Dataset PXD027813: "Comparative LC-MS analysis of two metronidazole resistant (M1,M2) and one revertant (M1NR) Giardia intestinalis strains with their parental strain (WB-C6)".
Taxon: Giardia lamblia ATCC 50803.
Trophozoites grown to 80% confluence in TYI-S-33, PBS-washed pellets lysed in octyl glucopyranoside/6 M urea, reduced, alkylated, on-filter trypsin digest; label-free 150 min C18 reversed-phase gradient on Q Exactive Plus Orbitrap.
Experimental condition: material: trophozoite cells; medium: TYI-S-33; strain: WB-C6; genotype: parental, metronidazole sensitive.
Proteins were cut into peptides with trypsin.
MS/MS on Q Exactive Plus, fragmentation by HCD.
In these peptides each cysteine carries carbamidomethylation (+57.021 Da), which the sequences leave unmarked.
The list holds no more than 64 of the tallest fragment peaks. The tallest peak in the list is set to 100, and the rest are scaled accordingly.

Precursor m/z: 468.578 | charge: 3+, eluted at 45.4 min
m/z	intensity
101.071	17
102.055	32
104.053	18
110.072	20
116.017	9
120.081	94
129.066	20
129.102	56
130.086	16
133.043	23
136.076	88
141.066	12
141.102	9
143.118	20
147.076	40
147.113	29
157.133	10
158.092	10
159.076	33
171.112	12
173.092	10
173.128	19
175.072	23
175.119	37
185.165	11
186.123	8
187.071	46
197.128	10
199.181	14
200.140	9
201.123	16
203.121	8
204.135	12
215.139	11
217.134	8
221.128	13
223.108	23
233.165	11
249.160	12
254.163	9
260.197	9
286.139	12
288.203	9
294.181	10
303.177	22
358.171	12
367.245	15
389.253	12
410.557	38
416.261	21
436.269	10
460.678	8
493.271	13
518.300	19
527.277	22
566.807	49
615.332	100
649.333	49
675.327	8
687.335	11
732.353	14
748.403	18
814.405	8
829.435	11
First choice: SSPFRPGCVIGAR (prob. 95%)
Formula: C60H98N20O17S
Bonds covered: 7 of 12
Source protein: Uncharacterized protein (GL50803_0015213, A8B746)
Taxon: Giardia intestinalis
Precursor neutral mass: 1402.712 Da
Cleavage: one end was not made by the enzyme
Order not shown by the fragments: P6-V9, G11-A12
Identified fragments: 175.119 = y1; 303.177 = y3; 416.261 = y4; 829.435 = y8; 493.271 = y9^2; 566.807 = y10^2; 615.332 = y11^2; 410.557 = y11^3; 175.072 = b2; 158.092 = y1-NH3; 147.076 = a2; 120.081 = imm F; 133.043 = imm C(cam)